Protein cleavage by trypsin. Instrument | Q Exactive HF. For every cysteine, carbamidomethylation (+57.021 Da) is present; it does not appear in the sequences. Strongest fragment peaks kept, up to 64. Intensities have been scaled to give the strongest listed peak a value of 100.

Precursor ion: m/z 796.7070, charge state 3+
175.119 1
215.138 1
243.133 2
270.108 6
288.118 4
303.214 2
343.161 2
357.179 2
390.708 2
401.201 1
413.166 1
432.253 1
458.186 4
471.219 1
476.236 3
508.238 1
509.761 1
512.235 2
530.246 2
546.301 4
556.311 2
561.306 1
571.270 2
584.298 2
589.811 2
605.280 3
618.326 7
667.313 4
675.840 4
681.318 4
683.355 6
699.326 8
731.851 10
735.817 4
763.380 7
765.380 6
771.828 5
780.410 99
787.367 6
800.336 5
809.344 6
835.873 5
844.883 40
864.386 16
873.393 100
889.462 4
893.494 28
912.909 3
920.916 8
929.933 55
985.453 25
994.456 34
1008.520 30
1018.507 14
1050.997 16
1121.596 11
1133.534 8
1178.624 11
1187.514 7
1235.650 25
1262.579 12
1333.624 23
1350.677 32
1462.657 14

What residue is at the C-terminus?
K, that is, lysine.

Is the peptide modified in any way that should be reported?
No, nothing to report.

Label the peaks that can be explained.
mz,ion
476.236,y4
605.280,y5
889.462,y7
1018.507,y8
509.761,y8^2+
1133.534,y9
1262.579,y10
1333.624,y11
667.313,y11^2+
1462.657,y12
844.883,y14^2+
873.393,y15^2+
929.933,y16^2+
994.456,y17^2+
1050.997,y18^2+
288.118,b3
401.201,b4
530.246,b5
835.873,y14-H2O^2+
864.386,y15-H2O^2+
920.916,y16-H2O^2+
985.453,y17-H2O^2+
270.108,b3-H2O
512.235,b5-H2O
215.138,int(EI-CO)
243.133,int(EI)
413.166,int(GPEE)

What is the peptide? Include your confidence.
ASEIELGPEEAEDERKEAEEK - 99%

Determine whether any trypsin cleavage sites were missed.
The peptide has 2, after R15 and K16.

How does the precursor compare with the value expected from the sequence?
The calculated m/z comes out at 796.7065, for an error of +0.7 ppm.

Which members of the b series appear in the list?
b3, b4 and b5.

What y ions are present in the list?
y4, y5, y7, y8, y9, y10, y11, y12, y14, y15, y16, y17 and y18.